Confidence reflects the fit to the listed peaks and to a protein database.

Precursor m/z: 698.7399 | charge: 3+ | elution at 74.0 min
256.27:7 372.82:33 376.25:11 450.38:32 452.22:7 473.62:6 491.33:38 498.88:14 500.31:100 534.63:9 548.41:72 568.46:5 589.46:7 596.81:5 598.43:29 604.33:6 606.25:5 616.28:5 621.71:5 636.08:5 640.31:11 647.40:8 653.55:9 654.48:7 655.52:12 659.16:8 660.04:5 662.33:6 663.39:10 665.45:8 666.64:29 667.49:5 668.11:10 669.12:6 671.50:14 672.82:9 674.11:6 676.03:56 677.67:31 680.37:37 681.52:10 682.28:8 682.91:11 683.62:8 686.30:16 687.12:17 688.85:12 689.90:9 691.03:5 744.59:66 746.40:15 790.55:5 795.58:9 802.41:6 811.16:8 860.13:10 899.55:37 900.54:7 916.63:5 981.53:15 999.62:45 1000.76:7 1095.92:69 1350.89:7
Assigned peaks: 376.25 is y1+, 647.40 is y4+, 744.59 is y5+, 372.82 is y5++, 999.62 is y8+, 500.31 is y8++, 683.62 is y11++, 899.55 is b6+, 450.38 is b6++, 498.88 is b7++, 548.41 is b8++, 596.81 is b9++, 1350.89 is b11+, 676.03 is b11++, 860.13 is b15++, 491.33 is y8-H2O++, 589.46 is y10-H2O++, 598.43 is b4+ or y10++, 900.54 is b6+ M+1, 1000.76 is y8+ M+1
Rank 1: [+229.1629]-LASPMK[+42.0106]PVPGTPPSSK[+229.1629]
Estimated probability: 99%
Molecular formula: C89[13C]8H162N20[15N]2O26S; Intensity explained: 54%; Bonds covered: 8 of 15; Taxon: Homo sapiens; Neutral mass: 2093.198 Da

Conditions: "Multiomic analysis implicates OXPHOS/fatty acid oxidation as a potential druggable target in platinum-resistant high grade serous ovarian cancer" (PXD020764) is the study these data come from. This one is from Homo sapiens. Paired high grade serous ovarian cancer cell lines taken from three patients before and after acquiring platinum resistance were treated with carboplatin (8 and 24 hours) or vehicle, in biological triplicate, and profiled by multiomics to find pathways linked to resistance. These runs are the acetylome of the cell lines, multiplexed as six TMT-10plex groups, each with a pooled bridge channel. Experimental condition: material: cells; health: high grade serous ovarian cancer; extract: acetyl-lysine peptide enrichment (acetylome); multiplexed conditions: cell line pairs (platinum-sensitive and resistant), carboplatin 8 h, 24 h or vehicle, plus bridge channel. Enzyme used for proteolysis: trypsin. MS instrument: Orbitrap Fusion | fragmentation: CID. Fragments were measured at unit resolution, so match them within 0.5 m/z.